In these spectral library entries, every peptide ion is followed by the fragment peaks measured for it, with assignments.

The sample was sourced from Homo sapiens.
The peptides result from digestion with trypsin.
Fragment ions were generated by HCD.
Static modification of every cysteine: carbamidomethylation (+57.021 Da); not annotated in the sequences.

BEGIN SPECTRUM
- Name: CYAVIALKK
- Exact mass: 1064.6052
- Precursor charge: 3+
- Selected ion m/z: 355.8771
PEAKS
{"mz": 129.103, "i": 77} (y(1)-H2O)
{"mz": 130.066, "i": 9}
{"mz": 130.087, "i": 10} (y(1)-NH3)
{"mz": 133.087, "i": 23}
{"mz": 136.076, "i": 58} (immonium Y)
{"mz": 143.119, "i": 47} (internal-AV-CO)
{"mz": 147.113, "i": 17} (y(1))
{"mz": 157.134, "i": 6} (internal-IA-CO)
{"mz": 164.071, "i": 7}
{"mz": 166.033, "i": 17}
{"mz": 171.114, "i": 26} (internal-AV)
{"mz": 175.119, "i": 4}
{"mz": 177.113, "i": 6}
{"mz": 185.130, "i": 9} (internal-IA)
{"mz": 185.166, "i": 20} (internal-VI-CO)
{"mz": 190.087, "i": 8}
{"mz": 192.049, "i": 14}
{"mz": 207.114, "i": 19} (internal-YA-CO)
{"mz": 209.075, "i": 28}
{"mz": 213.160, "i": 8} (internal-VI)
{"mz": 220.044, "i": 12}
{"mz": 230.169, "i": 8} (y(4)(2+))
{"mz": 235.109, "i": 18} (internal-YA)
{"mz": 237.070, "i": 28}
{"mz": 239.086, "i": 6}
{"mz": 242.187, "i": 20} (internal-LK)
{"mz": 245.093, "i": 15}
{"mz": 257.198, "i": 9} (y(2)-H2O)
{"mz": 265.065, "i": 17}
{"mz": 275.209, "i": 32} (y(2))
{"mz": 284.198, "i": 12} (internal-AVI)
{"mz": 285.011, "i": 34}
{"mz": 286.711, "i": 19} (y(5)(2+))
{"mz": 302.533, "i": 24} (y(8)(3+))
{"mz": 305.861, "i": 8}
{"mz": 324.103, "i": 7} (b(2))
{"mz": 330.523, "i": 4}
{"mz": 333.154, "i": 4}
{"mz": 333.490, "i": 9}
{"mz": 334.178, "i": 5} (internal-YAV)
{"mz": 336.103, "i": 29}
{"mz": 336.198, "i": 29}
{"mz": 336.246, "i": 32} (y(6)(2+))
{"mz": 338.198, "i": 4}
{"mz": 347.225, "i": 5}
{"mz": 371.764, "i": 51} (y(7)(2+))
{"mz": 388.293, "i": 36} (y(3))
{"mz": 395.140, "i": 27} (b(3))
{"mz": 407.179, "i": 7}
{"mz": 417.161, "i": 12}
{"mz": 433.710, "i": 5}
{"mz": 434.209, "i": 10}
{"mz": 435.170, "i": 17}
{"mz": 453.297, "i": 11} (y(8)(2+))
{"mz": 458.288, "i": 14}
{"mz": 459.331, "i": 100} (y(4))
{"mz": 494.209, "i": 8} (b(4))
{"mz": 563.215, "i": 5}
{"mz": 572.416, "i": 94} (y(5))
{"mz": 582.400, "i": 9}
{"mz": 671.485, "i": 23} (y(6))
{"mz": 681.471, "i": 11}
{"mz": 742.520, "i": 11} (y(7))
{"mz": 752.508, "i": 12}
END SPECTRUM
ID confidence: 99%

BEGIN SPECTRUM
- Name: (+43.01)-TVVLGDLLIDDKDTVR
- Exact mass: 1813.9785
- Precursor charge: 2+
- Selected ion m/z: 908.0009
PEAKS
{"mz": 120.081, "i": 2}
{"mz": 129.102, "i": 2}
{"mz": 145.061, "i": 2} (b(1))
{"mz": 171.150, "i": 2} (internal-VV-CO)
{"mz": 173.128, "i": 6} (internal-TV-CO)
{"mz": 175.119, "i": 11} (y(1))
{"mz": 185.165, "i": 4} (internal-VL-CO)
{"mz": 186.087, "i": 4}
{"mz": 198.124, "i": 2}
{"mz": 199.144, "i": 4} (internal-VV)
{"mz": 201.123, "i": 7} (internal-TV)
{"mz": 205.097, "i": 2}
{"mz": 213.160, "i": 5} (internal-VL)
{"mz": 216.134, "i": 2} (a(2))
{"mz": 226.118, "i": 100} (b(2)-H2O)
{"mz": 227.175, "i": 2} (internal-LL)
{"mz": 244.129, "i": 45} (b(2))
{"mz": 258.144, "i": 2}
{"mz": 270.182, "i": 2} (internal-VLG)
{"mz": 274.188, "i": 2} (y(2))
{"mz": 285.156, "i": 2}
{"mz": 286.140, "i": 12} (internal-LGD)
{"mz": 300.192, "i": 4}
{"mz": 315.202, "i": 14} (a(3))
{"mz": 326.170, "i": 2}
{"mz": 342.202, "i": 2} (internal-DLL)
{"mz": 343.197, "i": 75} (b(3))
{"mz": 371.228, "i": 4}
{"mz": 375.234, "i": 19} (y(3))
{"mz": 385.207, "i": 8} (internal-VLGD)
{"mz": 399.223, "i": 7} (internal-LGDL)
{"mz": 456.281, "i": 18} (b(4))
{"mz": 484.275, "i": 3}
{"mz": 484.311, "i": 2}
{"mz": 490.260, "i": 4} (y(4))
{"mz": 498.291, "i": 2}
{"mz": 512.309, "i": 4}
{"mz": 513.303, "i": 4} (b(5))
{"mz": 537.793, "i": 2} (y(9)(2+))
{"mz": 594.336, "i": 3} (y(10)(2+))
{"mz": 618.357, "i": 27} (y(5))
{"mz": 628.328, "i": 4} (b(6))
{"mz": 680.359, "i": 6} (y(12)(2+))
{"mz": 716.357, "i": 2} (y(6)-NH3)
{"mz": 733.384, "i": 22} (y(6))
{"mz": 736.902, "i": 7} (y(13)(2+))
{"mz": 786.435, "i": 2} (y(14)(2+))
{"mz": 848.410, "i": 22} (y(7))
{"mz": 866.473, "i": 3}
{"mz": 879.584, "i": 3}
{"mz": 892.451, "i": 2}
{"mz": 961.494, "i": 35} (y(8))
{"mz": 1074.577, "i": 24} (y(9))
{"mz": 1187.662, "i": 16} (y(10))
{"mz": 1216.639, "i": 3}
{"mz": 1302.688, "i": 13} (y(11))
{"mz": 1341.698, "i": 4} (y(12)-H2O)
{"mz": 1342.688, "i": 5} (y(12)-NH3)
{"mz": 1359.710, "i": 66} (y(12))
{"mz": 1454.778, "i": 2} (y(13)-H2O)
{"mz": 1455.791, "i": 3} (y(13)-H2O iso1)
{"mz": 1472.794, "i": 32} (y(13))
{"mz": 1529.789, "i": 4}
{"mz": 1571.857, "i": 8} (y(14))
END SPECTRUM
ID confidence: 99%

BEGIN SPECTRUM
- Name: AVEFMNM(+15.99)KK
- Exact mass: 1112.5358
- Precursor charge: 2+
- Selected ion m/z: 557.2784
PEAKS
{"mz": 120.082, "i": 6} (immonium F)
{"mz": 129.103, "i": 46} (y(1)-H2O)
{"mz": 130.087, "i": 12} (y(1)-NH3)
{"mz": 136.077, "i": 4}
{"mz": 143.118, "i": 100} (a(2))
{"mz": 147.113, "i": 19} (y(1))
{"mz": 171.113, "i": 66} (b(2))
{"mz": 175.120, "i": 9}
{"mz": 199.181, "i": 16}
{"mz": 201.124, "i": 5} (internal-VE-CO)
{"mz": 227.176, "i": 4}
{"mz": 229.119, "i": 5} (internal-VE)
{"mz": 249.125, "i": 5}
{"mz": 276.137, "i": 5} (internal-M(+15.99)K)
{"mz": 300.156, "i": 16} (b(3))
{"mz": 315.089, "i": 5}
{"mz": 365.688, "i": 4}
{"mz": 408.196, "i": 5}
{"mz": 422.245, "i": 4} (y(3))
{"mz": 431.219, "i": 9}
{"mz": 444.134, "i": 5}
{"mz": 463.218, "i": 18} (y(7)-H2O(2+))
{"mz": 463.716, "i": 24} (y(7)-NH3(2+))
{"mz": 472.226, "i": 5} (y(7)(2+))
{"mz": 472.721, "i": 17}
{"mz": 521.762, "i": 4} (y(8)(2+))
{"mz": 522.258, "i": 14}
{"mz": 524.266, "i": 6}
{"mz": 524.763, "i": 17}
{"mz": 525.276, "i": 25} (prec-CH4SO(2+))
{"mz": 529.312, "i": 11}
{"mz": 536.283, "i": 4} (y(4))
{"mz": 548.768, "i": 4} (prec-NH3(2+))
{"mz": 603.330, "i": 5} (y(5)-CH4SO)
{"mz": 604.315, "i": 4}
{"mz": 667.330, "i": 13} (y(5))
{"mz": 668.318, "i": 16}
{"mz": 709.844, "i": 4}
{"mz": 719.345, "i": 4}
{"mz": 730.366, "i": 22}
{"mz": 750.398, "i": 12} (y(6)-CH4SO)
{"mz": 751.373, "i": 15}
{"mz": 755.435, "i": 12}
{"mz": 778.391, "i": 5}
{"mz": 814.398, "i": 26} (y(6))
{"mz": 815.380, "i": 26}
{"mz": 816.372, "i": 3}
{"mz": 821.344, "i": 6}
{"mz": 822.350, "i": 10}
{"mz": 850.416, "i": 4}
{"mz": 862.417, "i": 4}
{"mz": 866.469, "i": 4}
{"mz": 879.445, "i": 16} (y(7)-CH4SO)
{"mz": 880.435, "i": 15}
{"mz": 887.352, "i": 4}
{"mz": 914.421, "i": 9}
{"mz": 921.454, "i": 4}
{"mz": 925.437, "i": 10} (y(7)-H2O)
{"mz": 926.421, "i": 9} (y(7)-NH3)
{"mz": 934.420, "i": 4}
{"mz": 943.442, "i": 45} (y(7))
{"mz": 944.431, "i": 34}
{"mz": 985.451, "i": 6}
{"mz": 999.430, "i": 4}
END SPECTRUM
ID confidence: 99%